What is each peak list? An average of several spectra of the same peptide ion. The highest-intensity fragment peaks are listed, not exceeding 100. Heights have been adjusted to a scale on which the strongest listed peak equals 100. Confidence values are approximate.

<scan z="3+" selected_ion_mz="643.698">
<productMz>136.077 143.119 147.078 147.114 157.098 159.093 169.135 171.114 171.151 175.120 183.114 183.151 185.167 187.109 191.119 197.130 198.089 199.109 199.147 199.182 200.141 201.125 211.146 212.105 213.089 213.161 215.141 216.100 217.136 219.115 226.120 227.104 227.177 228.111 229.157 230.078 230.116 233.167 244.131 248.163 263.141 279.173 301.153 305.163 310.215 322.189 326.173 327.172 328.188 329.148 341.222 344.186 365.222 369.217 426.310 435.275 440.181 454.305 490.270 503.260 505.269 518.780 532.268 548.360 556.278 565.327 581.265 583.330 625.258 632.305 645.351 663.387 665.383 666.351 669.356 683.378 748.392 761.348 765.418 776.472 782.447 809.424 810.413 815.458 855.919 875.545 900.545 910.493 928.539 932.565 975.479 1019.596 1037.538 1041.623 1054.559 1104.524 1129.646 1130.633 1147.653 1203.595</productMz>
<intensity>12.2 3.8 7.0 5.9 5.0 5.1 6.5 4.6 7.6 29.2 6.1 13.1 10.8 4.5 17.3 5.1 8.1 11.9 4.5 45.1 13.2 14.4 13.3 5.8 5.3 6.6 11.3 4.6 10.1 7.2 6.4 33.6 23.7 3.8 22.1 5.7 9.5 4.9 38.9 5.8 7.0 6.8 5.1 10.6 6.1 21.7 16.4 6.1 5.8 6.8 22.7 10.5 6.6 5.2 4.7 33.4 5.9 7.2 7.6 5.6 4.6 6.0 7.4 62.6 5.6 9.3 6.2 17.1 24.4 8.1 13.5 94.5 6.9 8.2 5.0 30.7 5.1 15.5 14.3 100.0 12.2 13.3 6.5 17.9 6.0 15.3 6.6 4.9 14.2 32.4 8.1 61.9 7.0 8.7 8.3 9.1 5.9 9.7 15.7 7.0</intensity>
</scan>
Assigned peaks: internal GV = 157.098; y1 = 175.120; internal VL-CO = 185.167; internal QS-H2O = 198.089; a2 = 199.182; internal VL = 213.161; internal QS = 216.100; internal SGV-H2O = 226.120; b2 = 227.177; internal ND = 230.078; internal SGV = 244.131; y2-NH3 = 305.163; y2 = 322.189; internal VLD = 328.188; internal NDV = 329.148; b3 = 341.222; a4 = 426.310; y3 = 435.275; b4 = 454.305; y4 = 548.360; y10-H2O++ = 565.327; y5 = 663.387; b6-NH3 = 666.351; b6 = 683.378; b7-NH3 = 765.418; y6 = 776.472; b7 = 782.447; y7 = 875.545; y8 = 932.565; y9 = 1019.596; b10-NH3 = 1037.538; b10 = 1054.559; y10-H2O = 1129.646; y10-NH3 = 1130.633; y10 = 1147.653
Proposed peptides:
1. LLNLNDVQSGVLDIIFR (near certain, 99%)
Modified residues: none | Elemental formula: C87H145N23O26 | Theoretical neutral mass: 1928.0731 Da | Bond coverage: 14 of 16 | Order not fixed by the main ion series: N5-D6

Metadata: Sample: Escherichia coli. Precursors were fragmented using HCD.